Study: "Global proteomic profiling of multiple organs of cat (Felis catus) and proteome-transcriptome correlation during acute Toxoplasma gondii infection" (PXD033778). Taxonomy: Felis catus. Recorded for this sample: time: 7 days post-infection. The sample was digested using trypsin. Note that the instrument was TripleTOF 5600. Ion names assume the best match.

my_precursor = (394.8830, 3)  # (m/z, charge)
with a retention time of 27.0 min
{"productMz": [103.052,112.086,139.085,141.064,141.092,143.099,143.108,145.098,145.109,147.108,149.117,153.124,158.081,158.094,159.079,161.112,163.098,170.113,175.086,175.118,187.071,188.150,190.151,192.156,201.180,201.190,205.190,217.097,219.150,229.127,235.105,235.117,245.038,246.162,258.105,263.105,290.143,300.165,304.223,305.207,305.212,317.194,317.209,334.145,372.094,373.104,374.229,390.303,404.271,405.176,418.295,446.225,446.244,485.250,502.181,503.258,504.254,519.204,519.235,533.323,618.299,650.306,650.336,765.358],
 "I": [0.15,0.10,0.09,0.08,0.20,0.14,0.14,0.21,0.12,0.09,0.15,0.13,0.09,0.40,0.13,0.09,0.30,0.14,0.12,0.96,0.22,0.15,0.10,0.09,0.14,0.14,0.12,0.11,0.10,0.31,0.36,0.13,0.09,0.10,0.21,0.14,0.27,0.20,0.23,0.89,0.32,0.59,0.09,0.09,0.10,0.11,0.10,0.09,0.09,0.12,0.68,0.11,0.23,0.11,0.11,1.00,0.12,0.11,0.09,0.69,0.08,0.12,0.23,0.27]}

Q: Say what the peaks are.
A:
y1 +R: 175.12
y3 +AA: 317.19
y4 +E: 446.24
y5 +G: 503.26
y6 +F: 650.34
y7 +D: 765.36
b1 +(+304.21)-I: 418.30
b2 +D: 533.32
y1-NH3: 158.09
y2-NH3: 229.13
y3-NH3: 300.17
y5-H2O: 485.25
a1: 390.30
internal GE: 187.07
internal DF: 263.11
internal FGEA: 405.18
R-NH3 immonium: 112.09
whole tag: 305.21

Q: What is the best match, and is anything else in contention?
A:
1. (+304.21)-IDFGEAAR	high, 99%

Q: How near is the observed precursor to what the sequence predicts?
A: Theoretical m/z = 394.8855, thus error = -6.4 ppm.

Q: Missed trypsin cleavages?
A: No missed sites.

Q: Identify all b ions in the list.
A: b1 and b2.

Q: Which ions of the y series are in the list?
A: y1, y3, y4, y5, y6 and y7.